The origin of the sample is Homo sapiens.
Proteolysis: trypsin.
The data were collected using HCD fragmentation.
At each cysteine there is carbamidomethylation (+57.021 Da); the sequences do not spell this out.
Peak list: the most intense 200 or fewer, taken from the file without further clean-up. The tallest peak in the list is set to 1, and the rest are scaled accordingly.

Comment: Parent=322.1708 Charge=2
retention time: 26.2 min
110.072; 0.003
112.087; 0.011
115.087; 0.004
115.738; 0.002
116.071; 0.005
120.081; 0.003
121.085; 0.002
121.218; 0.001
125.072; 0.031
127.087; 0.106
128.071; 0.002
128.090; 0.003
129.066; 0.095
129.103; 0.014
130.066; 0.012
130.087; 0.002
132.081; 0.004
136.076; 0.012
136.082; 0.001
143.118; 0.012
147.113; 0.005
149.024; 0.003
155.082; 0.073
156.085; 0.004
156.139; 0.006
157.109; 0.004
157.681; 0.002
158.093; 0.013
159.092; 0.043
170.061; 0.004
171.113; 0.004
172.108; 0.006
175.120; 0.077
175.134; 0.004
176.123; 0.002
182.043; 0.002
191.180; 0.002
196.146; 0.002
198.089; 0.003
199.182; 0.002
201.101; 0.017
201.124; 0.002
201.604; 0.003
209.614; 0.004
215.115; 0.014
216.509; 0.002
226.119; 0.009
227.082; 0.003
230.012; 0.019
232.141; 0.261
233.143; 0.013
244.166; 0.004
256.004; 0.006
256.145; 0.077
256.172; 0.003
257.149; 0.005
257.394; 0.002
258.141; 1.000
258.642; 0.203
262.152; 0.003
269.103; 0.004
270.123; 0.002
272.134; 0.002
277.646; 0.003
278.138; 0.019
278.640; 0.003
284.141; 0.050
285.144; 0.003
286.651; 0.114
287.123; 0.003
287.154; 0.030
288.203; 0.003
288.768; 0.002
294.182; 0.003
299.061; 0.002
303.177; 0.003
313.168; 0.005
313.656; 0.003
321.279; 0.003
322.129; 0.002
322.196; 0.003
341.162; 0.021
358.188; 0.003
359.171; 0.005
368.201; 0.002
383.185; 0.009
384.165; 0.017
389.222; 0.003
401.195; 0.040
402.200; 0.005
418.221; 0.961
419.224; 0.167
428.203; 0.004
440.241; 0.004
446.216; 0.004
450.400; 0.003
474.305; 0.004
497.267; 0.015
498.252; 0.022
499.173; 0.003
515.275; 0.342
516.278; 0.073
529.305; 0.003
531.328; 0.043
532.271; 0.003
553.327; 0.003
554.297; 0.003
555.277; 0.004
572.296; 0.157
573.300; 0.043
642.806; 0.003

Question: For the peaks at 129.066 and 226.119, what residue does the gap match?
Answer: Between the peaks lies a gap of 97.053, matching proline (P), for which the residue mass is 97.053.

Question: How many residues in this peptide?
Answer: Residues: 6.

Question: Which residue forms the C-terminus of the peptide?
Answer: Arginine [R].

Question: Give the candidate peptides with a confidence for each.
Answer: AGPWGR (very strong)

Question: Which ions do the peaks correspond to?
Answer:
- y1, 175.120
- y2, 232.141
- y3, 418.221
- y4, 515.275
- y4(2+), 258.141
- y5, 572.296
- y5(2+), 286.651
- b2, 129.066
- b3, 226.119
- y1-H2O, 157.109
- y1-NH3, 158.093
- y2-NH3, 215.115
- y3-NH3, 401.195
- y4-H2O, 497.267
- y4-NH3, 498.252
- y5-NH3(2+), 278.138
- parent-H2O(2+), 313.168
- parent-NH3(2+), 313.656
- internal GP-CO, 127.087
- internal GP, 155.082
- internal PW-CO, 256.145
- internal PW, 284.141
- internal GPW, 341.162
- imm R-NH3, 112.087
- imm W, 159.092
- internal GP-CO+i, 128.090
- internal GP+i, 156.085
- y1+i, 176.123
- y2+i, 233.143
- internal PW-CO+i, 257.149
- y4(2+)+i, 258.642
- y5-NH3(2+)+i, 278.640
- internal PW+i, 285.144
- y5(2+)+i, 287.154
- y3-NH3+i, 402.200
- y3+i, 419.224
- y4+i, 516.278
- y5+i, 573.300

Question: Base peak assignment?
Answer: The signal at m/z 258.141 corresponds to y4(2+), namely the last 4 residues (PWGR), charge 2+.